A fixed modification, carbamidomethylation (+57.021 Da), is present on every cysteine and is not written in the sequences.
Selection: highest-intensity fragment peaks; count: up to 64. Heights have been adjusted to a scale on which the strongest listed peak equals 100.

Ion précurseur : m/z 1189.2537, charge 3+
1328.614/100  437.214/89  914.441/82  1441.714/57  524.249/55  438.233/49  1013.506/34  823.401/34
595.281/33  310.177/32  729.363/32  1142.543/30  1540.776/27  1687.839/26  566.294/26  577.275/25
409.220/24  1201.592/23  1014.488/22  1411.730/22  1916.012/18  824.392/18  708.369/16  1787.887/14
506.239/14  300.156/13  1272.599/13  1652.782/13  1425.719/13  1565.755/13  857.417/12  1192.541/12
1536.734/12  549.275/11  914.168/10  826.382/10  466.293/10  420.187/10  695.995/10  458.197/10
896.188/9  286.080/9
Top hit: DAIHSALDEELARDDKVFVIGEEVGQYQGAYK
Confidence: 0.99
Modifications: none | Molecular formula: C157H241N41O54 | Calculated monoisotopic mass: 3564.7373 Da | Error: +0.6 ppm | Bonds covered: 20 of 31 | Measured neutral mass: 3564.739 Da | Order taken from the database: D1-I3, E9-D14, K16-V17, G21-E22, G29-A30, Y31-K32
Fragment annotation: [(310.177, "y2"), (438.233, "y4"), (566.294, "y5"), (729.363, "y6"), (857.417, "y7"), (914.441, "y8"), (1013.506, "y9"), (1142.543, "y10"), (1328.614, "y12"), (1441.714, "y13"), (1540.776, "y14"), (1687.839, "y15"), (300.156, "b3"), (437.214, "b4"), (524.249, "b5"), (595.281, "b6"), (708.369, "b7"), (823.401, "b8"), (1536.734, "b14"), (826.382, "b15²⁺"), (549.275, "y5-NH3"), (506.239, "b5-H2O"), (577.275, "b6-H2O"), (409.220, "a4"), (420.187, "QYQ internal"), (458.197, "ARDD internal")]

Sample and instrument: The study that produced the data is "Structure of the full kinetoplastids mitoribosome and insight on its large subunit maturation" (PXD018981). Species in the dataset: Leishmania tarentolae and Trypanosoma cruzi cruzi. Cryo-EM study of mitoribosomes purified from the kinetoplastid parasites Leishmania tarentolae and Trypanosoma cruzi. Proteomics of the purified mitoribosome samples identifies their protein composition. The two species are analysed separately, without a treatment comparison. Proteins were subjected to digestion with trypsin. The instrument in this experiment was Q Exactive.